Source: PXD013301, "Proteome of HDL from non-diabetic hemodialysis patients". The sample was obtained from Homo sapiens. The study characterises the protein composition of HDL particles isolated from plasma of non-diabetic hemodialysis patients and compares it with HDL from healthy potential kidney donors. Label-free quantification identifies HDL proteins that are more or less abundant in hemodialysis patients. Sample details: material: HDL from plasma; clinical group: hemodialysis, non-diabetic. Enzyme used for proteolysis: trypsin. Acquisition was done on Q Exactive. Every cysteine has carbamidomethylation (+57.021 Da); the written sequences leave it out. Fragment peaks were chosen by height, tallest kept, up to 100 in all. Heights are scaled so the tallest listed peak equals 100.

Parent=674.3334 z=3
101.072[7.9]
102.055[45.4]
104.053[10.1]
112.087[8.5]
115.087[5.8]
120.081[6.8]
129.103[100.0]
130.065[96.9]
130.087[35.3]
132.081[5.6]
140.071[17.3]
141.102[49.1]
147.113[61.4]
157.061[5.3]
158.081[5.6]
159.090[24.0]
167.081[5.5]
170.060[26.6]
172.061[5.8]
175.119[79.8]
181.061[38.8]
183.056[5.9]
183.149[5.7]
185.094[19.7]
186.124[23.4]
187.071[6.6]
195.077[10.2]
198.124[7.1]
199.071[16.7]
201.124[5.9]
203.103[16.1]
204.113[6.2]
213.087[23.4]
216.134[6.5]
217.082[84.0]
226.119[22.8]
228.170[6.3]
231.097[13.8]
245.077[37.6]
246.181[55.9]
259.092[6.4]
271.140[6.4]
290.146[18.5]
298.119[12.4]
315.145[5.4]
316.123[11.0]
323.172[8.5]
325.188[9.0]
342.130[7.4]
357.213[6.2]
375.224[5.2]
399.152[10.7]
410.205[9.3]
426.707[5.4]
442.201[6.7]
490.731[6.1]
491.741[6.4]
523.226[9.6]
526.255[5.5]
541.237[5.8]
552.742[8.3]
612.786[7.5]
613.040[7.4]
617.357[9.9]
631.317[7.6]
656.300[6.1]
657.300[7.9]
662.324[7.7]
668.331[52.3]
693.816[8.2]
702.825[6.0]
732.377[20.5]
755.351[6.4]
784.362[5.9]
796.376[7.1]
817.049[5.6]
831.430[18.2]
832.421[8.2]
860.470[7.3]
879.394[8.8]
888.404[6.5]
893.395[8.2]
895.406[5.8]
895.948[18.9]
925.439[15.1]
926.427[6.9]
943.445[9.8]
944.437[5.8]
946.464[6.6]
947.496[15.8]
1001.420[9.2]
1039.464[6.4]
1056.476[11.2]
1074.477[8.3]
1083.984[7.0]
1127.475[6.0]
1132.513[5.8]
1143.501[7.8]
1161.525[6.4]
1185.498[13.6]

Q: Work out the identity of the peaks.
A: y1 +K at 147.113, y2 +V at 246.181, y3 +E at 375.224, y5 +LE at 617.357, y6 +D at 732.377, y7 +K at 860.470, y8 +S at 947.496, y11(2+) +QEM at 668.331, y14(2+) +GLR at 831.430, y15(2+) +E at 895.948, y16(2+) +T at 946.464, y16(3+) at 631.317, b2 +ET at 231.097, b8 at 943.445, b9 +M at 1074.477, b10 +S at 1161.525, b12(2+) +KD at 702.825, b15(2+) +LEE at 888.404, y1-H2O at 129.103, y1-NH3 at 130.087, y2-H2O at 228.170, y3-H2O at 357.213, b2-H2O at 213.087, b3-H2O at 342.130, b4-H2O at 399.152, b8-H2O at 925.439, b8-NH3 at 926.427, b9-H2O at 1056.476, b10-H2O at 1143.501, b12-H2O(2+) at 693.816, b15-H2O(2+) at 879.394, a1 at 102.055, a2 at 203.103, immonium Q at 101.072, immonium M at 104.053, immonium R-NH3 at 112.087

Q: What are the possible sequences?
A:
1) ETEGLRQEMSKDLEEVK (99%)